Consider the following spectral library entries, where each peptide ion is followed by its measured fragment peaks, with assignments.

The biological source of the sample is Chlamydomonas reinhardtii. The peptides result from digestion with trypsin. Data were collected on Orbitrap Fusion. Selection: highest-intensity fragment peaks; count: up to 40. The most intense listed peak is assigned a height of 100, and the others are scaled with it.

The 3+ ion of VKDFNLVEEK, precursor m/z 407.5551
120.081	31	F immonium
129.102	54	y1-H2O
130.086	24	y1-NH3
136.076	24	?
147.113	27	y1
149.023	13	?
175.119	17	?
185.092	12	?
185.165	22	?
199.180	13	?
201.123	15	internal VE-CO
229.118	20	internal VE
240.134	14	?
257.636	10	?
258.144	30	y2-H2O
263.103	9	internal DF
274.187	13	?
276.155	48	y2
280.147	12	?
294.144	8	b5-NH3++
336.689	30	?
343.197	12	b3
363.712	14	?
386.223	26	?
387.187	100	y3-H2O
395.192	9	?
405.198	26	y3
488.213	19	?
504.266	63	y4
516.208	13	?
536.284	8	?
553.298	10	?
573.305	11	?
587.283	24	b5-NH3
603.334	13	?
604.309	23	b5
617.349	11	y5
636.492	9	?
717.391	14	b6
790.732	8	?
Posterior probability: 0.99

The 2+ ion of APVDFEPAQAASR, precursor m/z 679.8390
141.102	19	a2
150.782	18	?
150.785	17	?
152.057	19	?
169.097	24	b2
173.474	14	?
173.488	14	?
175.119	12	y1
268.165	12	b3
312.155	18	internal PVD
319.474	14	?
353.132	12	?
364.729	28	?
502.465	12	?
561.782	13	?
564.802	12	?
643.727	12	?
644.319	12	y12++
644.820	18	y12++ isotope
670.357	31	?
670.658	12	?
670.850	67	?
688.510	13	?
700.373	100	y7
769.904	13	?
820.897	16	?
829.420	17	y8
830.620	12	?
875.289	13	?
892.331	12	?
959.073	15	?
976.485	28	y9
1005.054	12	?
1061.236	12	?
1063.217	12	?
1091.510	38	y10
1132.761	13	?
1157.758	14	?
1190.579	14	y11
1303.260	13	?
Posterior probability: 0.99

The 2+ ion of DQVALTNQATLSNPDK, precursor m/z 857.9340
133.061	22	?
244.092	100	b2
343.163	38	b3
359.191	25	y3
414.196	21	b4
560.271	9	y5
673.347	11	y6
774.396	12	y7
796.416	7	?
845.435	21	y8
1087.544	11	y10
1188.585	36	y11
1301.667	29	y12
1372.712	30	y13
Posterior probability: 0.99